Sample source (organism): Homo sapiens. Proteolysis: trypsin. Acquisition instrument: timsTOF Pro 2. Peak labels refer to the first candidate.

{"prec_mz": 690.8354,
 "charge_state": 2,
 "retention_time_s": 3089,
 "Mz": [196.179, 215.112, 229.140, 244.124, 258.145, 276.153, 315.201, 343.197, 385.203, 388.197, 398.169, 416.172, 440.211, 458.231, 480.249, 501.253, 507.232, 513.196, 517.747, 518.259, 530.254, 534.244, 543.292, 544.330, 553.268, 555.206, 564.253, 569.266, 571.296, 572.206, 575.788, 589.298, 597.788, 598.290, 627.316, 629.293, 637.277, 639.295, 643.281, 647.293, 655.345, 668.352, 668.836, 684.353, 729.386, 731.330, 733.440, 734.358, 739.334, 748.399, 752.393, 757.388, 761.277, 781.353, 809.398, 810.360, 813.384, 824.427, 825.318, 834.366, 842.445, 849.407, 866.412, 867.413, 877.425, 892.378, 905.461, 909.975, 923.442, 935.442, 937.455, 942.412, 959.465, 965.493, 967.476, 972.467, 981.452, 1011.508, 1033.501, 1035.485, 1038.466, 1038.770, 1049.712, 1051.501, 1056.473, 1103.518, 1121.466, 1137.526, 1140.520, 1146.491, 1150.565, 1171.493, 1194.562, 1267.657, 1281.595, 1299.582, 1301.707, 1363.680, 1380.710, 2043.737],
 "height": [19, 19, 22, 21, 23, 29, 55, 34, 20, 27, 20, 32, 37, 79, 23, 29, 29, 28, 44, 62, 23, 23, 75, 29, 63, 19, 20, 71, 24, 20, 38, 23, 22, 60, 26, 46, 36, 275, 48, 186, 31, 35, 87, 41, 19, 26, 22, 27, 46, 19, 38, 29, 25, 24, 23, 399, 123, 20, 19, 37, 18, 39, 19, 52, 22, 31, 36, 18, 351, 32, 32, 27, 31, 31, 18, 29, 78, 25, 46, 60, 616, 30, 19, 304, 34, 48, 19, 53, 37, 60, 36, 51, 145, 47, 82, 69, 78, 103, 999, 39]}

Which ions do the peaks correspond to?
810.360 y6
923.442 y7
1051.501 y8
647.293 y5
458.231 b4
518.259 y4
629.293 y5-H2O
1033.501 y8-H2O
517.747 y8-NH3++
575.788 y9++
440.211 b4-H2O
1150.565 y9
734.358 b6

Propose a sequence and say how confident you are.
ETVQLYEDEVR (very high)

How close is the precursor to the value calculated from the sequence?
By calculation the m/z is 690.8357, which means an error of -0.5 ppm.